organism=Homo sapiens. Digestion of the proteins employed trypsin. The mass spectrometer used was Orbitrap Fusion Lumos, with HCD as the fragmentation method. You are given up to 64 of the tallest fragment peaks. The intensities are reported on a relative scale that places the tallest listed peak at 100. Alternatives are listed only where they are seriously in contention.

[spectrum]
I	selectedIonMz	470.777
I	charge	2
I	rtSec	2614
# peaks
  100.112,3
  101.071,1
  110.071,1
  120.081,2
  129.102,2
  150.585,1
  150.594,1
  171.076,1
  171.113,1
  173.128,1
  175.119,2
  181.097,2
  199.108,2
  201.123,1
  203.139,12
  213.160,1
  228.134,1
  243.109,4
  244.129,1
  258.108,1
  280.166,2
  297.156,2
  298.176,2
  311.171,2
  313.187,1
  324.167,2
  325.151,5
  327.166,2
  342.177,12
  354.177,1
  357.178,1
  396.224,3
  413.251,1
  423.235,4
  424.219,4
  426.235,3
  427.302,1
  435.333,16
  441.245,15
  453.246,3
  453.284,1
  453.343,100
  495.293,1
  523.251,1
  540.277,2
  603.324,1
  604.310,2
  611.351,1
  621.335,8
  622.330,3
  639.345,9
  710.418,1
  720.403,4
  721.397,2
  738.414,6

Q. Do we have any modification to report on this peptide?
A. Modifications to report: none.

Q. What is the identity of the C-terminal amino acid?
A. Alanine, symbol A.

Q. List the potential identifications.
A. QNVVPTVLA
Certainty: 0.99
Close rivals: none

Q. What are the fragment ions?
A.
a1: 101.071
y2: 203.139
b2: 243.109
int(VPT-H2O): 280.166
int(VPT): 298.176
int(NVV): 313.187
b3-H2O: 324.167
b3-NH3: 325.151
b3: 342.177
a4: 413.251
b4-H2O: 423.235
b4-NH3: 424.219
b4: 441.245
a6: 611.351
b6-H2O: 621.335
b6: 639.345
a7: 710.418
b7-H2O: 720.403
b7: 738.414

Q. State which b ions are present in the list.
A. b2, b3, b4, b6 and b7.